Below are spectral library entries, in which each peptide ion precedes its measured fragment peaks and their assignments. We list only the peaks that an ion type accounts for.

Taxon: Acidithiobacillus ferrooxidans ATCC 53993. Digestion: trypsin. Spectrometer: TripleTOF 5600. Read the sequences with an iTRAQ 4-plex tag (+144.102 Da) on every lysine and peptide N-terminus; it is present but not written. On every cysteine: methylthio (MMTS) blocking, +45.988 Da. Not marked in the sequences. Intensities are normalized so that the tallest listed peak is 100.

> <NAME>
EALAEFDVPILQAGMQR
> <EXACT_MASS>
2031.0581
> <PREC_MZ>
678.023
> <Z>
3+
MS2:
120.079	60 "F immonium"
145.109	64 "tag ion"
175.116	34 "y1"
274.151	31 "b1"
345.191	67 "b2"
430.273	41 "a3"
458.267	48 "b3"
491.246	28 "y4"
529.305	67 "b4"
562.264	35 "y5"
630.351	40 "a5"
658.337	63 "b5"
690.336	74 "y6"
803.410	81 "y7"
916.496	36 "y8"
920.430	86 "b7"
996.513	23 "y9-NH3"
1013.547	100 "y9"
1019.500	23 "b8"
END
Confidence: 0.99

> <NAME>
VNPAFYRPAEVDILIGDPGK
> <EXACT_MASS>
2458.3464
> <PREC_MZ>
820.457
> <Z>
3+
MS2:
244.176	7 "b1"
291.212	16 "y1"
348.239	15 "y2"
358.220	11 "b2"
427.285	8 "a3"
445.285	100 "y3"
526.310	8 "b4"
617.330	10 "y5"
673.376	6 "b5"
730.429	5 "y6"
975.530	3 "b7-NH3"
1486.741	4 "b12-NH3"
1503.771	14 "b12"
1616.852	8 "b13"
1729.931	8 "b14"
2102.133	5 "y18"
2216.212	5 "y19"
END
Confidence: 0.99